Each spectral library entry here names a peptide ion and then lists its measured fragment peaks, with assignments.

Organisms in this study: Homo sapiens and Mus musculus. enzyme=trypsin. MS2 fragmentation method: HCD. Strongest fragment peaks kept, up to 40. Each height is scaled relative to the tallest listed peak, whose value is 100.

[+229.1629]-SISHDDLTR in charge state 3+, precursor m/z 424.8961
110.071	100	Imm-H
133.043	13	?
158.092	13	y1-NH3
166.061	12	?
170.120	15	?
175.119	50	y1
209.139	10	?
230.170	70	tag ion
235.119	24	?
248.181	48	?
259.139	12	y2-NH3
313.695	10	?
317.202	34	b1
339.234	14	?
361.198	50	?
367.229	30	?
376.275	15	?
376.724	16	?
378.685	9	y6^2
385.206	10	b5^2
389.251	29	y3
401.286	15	?
402.291	18	a2
430.286	43	b2
442.719	17	b6^2
463.308	12	?
464.310	13	?
489.325	9	a3
496.272	11	?
499.306	21	b3-H2O
504.278	28	y4
513.305	10	?
516.315	21	?
517.317	59	b3
558.329	13	?
558.829	15	?
615.381	32	?
619.304	43	y5
632.314	11	?
752.440	9	?
Est. probability: 0.99

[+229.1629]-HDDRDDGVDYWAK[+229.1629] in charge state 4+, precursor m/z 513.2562
110.071	5	Imm-H
132.081	6	?
136.076	18	Imm-Y
159.092	60	Imm-W
159.107	2	?
170.060	5	?
175.119	4	?
187.087	7	?
230.170	18	tag ion
248.181	10	?
308.686	4	y3-NH3^2
367.229	3	b1
376.276	48	y1
377.194	2	b4^2
414.292	2	?
434.709	3	b5^2
446.308	2	?
447.313	75	y2
473.328	3	?
482.256	10	b2
492.223	13	b6^2
492.300	2	?
520.734	8	b7^2
556.270	7	?
570.268	8	b8^2
578.780	3	?
591.789	6	?
597.283	5	b3
618.774	3	b9-H2O^2
627.780	100	b9^2
633.392	7	y3
658.280	3	?
691.903	2	?
692.404	2	?
695.315	7	?
709.311	15	b10^2
737.822	4	?
773.311	7	?
1097.417	3	?
1100.435	2	?
Est. probability: 0.99

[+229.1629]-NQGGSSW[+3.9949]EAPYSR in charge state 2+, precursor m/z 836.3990
158.091	12	y1-NH3
175.118	46	y1
230.169	98	tag ion
233.127	39	int. PY-CO
245.123	20	y2-NH3
261.122	25	int. PY
262.149	12	y2
316.216	26	a1
344.211	80	b1
361.237	13	?
444.274	24	a2
472.268	34	b2
505.237	47	y4-NH3
522.263	59	y4
529.290	16	b3
576.273	15	y5-NH3
586.312	19	b4
593.300	100	y5
645.343	12	a5
673.340	22	b5
722.339	12	y6
760.375	28	b6
772.438	12	?
777.398	49	?
827.389	29	p-H2O^2
827.882	47	p-NH3^2
895.386	32	y7-NH3
950.445	33	b7
1051.495	26	a8
1079.486	70	b8
1150.520	54	b9
1200.517	35	y11
1311.537	12	y12-NH3
1328.576	19	y12
1442.610	27	?
1497.649	17	?
1498.618	12	?
1513.649	33	?
1514.647	79	?
1517.661	53	?
Est. probability: 0.90

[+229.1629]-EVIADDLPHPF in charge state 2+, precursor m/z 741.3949
110.070	6	Imm-H
149.289	3	?
149.300	4	?
166.061	5	?
175.119	3	?
207.123	19	int. PH-CO
213.087	2	?
230.169	17	tag ion
235.118	23	int. PH
238.415	3	?
248.180	3	?
263.138	35	y2
302.097	4	int. ADD
331.219	4	a1
344.181	6	?
348.202	5	int. LPH
359.212	12	b1
376.276	7	?
382.185	5	y3-H2O
430.283	3	a2
454.726	10	?
458.281	14	b2
496.272	8	?
497.249	4	y4
539.330	3	?
571.365	17	b3
610.330	3	y5
610.827	3	?
642.403	7	b4
665.371	2	?
676.429	2	?
702.394	3	?
757.426	15	b5
872.455	100	b6
908.435	3	?
957.541	6	a7
985.539	45	b7
1082.598	3	b8
1324.721	3	?
1325.707	3	?
Est. probability: 0.99